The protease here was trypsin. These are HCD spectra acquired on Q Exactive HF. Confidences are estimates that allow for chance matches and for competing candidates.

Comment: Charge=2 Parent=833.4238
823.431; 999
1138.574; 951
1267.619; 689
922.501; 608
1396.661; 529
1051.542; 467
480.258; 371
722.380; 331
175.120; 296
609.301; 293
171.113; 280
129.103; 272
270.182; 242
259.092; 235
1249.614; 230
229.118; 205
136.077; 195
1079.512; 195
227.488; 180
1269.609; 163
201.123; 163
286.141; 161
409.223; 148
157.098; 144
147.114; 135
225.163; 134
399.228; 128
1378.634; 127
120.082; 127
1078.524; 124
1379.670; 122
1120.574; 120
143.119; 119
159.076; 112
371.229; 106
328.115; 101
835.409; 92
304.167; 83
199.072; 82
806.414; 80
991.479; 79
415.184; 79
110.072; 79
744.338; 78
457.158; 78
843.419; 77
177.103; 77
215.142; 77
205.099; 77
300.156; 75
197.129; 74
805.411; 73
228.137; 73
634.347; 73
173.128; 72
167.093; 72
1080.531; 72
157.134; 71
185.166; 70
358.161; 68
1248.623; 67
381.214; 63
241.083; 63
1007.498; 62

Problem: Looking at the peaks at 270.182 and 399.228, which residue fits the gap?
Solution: A difference of 129.046 is observed; it matches glutamate (E), residue mass 129.043.

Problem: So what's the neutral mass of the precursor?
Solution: Subtract 1.00728 from the m/z and multiply the result by 2: 1664.833 Da.

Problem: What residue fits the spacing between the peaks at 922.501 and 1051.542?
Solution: With a residue mass of 129.043, glutamate (E) matches the gap of 129.041.

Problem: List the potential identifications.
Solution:
1. LGVEESEVTLEASFR | 99%

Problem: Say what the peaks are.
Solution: 120.082 -> F immonium, 129.103 -> GV-CO internal, 143.119 -> a2, 157.098 -> GV internal, 159.076 -> AS internal, 171.113 -> b2, 173.128 -> VT-CO internal, 175.120 -> y1, 197.129 -> TL-H2O internal, 201.123 -> VT internal, 215.142 -> TL internal, 229.118 -> VE internal, 241.083 -> EE-H2O internal, 259.092 -> EE internal, 270.182 -> b3, 286.141 -> GVE internal, 358.161 -> VEE internal, 371.229 -> a4, 381.214 -> b4-H2O, 399.228 -> b4, 409.223 -> y3, 415.184 -> GVEE internal, 480.258 -> y4, 609.301 -> y5, 722.380 -> y6, 744.338 -> b7, 806.414 -> y7-NH3, 823.431 -> y7, 843.419 -> b8, 922.501 -> y8, 1051.542 -> y9, 1120.574 -> y10-H2O, 1138.574 -> y10, 1249.614 -> y11-H2O, 1267.619 -> y11, 1396.661 -> y12

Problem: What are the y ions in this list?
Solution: y1, y3, y4, y5, y6, y7, y8, y9, y10, y11 and y12.

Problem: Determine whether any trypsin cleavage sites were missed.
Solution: No, none.

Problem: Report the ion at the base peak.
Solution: The identity of the m/z 823.431 peak is y7: the last 7 residues (TLEASFR), charge 1+.